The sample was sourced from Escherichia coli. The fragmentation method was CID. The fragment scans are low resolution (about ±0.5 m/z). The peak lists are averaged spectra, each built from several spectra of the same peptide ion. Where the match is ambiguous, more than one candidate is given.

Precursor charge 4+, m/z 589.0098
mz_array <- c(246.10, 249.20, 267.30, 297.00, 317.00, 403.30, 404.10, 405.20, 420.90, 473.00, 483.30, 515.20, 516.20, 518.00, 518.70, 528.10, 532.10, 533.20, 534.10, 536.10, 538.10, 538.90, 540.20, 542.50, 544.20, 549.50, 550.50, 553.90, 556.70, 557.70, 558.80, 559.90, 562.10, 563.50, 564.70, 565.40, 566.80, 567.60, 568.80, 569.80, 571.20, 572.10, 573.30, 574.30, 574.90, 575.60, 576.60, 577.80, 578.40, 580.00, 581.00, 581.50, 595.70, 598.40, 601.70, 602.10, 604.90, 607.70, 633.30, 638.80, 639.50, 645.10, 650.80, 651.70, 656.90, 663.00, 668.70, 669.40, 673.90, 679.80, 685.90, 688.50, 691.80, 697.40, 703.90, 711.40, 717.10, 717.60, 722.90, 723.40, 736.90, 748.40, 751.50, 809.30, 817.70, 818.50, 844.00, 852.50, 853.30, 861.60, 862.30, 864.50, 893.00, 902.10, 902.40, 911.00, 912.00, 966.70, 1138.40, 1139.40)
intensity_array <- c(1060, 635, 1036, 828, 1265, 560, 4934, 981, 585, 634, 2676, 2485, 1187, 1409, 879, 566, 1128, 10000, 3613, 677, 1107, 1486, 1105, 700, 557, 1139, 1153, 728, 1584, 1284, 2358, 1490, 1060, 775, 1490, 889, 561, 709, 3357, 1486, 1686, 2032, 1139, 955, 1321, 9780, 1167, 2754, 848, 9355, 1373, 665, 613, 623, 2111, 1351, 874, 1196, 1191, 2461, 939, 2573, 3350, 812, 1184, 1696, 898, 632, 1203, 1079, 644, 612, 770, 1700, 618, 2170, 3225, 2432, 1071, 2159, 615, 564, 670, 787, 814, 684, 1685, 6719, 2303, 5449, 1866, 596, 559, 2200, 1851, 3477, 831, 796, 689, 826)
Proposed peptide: ADYADSLTENGTHGSDSVESAAR
Confidence: near certain
Next best: none
Calculated mass: 2352.0102 Da
Matched intensity: 26%
Residues whose order the peaks leave open: A1-D5, S6-H13, S15-S17, S20-A21, A22-R23
Marked peaks: y2 = 246.10; y4 = 404.10; y5 = 533.20; y5^2+ = 267.30; b5 = 536.10; b13^2+ = 688.50; b14^2+ = 717.10; b17^2+ = 861.60; b18^2+ = 911.00; b4-18 = 403.30; b17-18^2+ = 852.50; y3 or y6^2+ = 317.00; y4 isotope = 405.20; y5 isotope = 534.10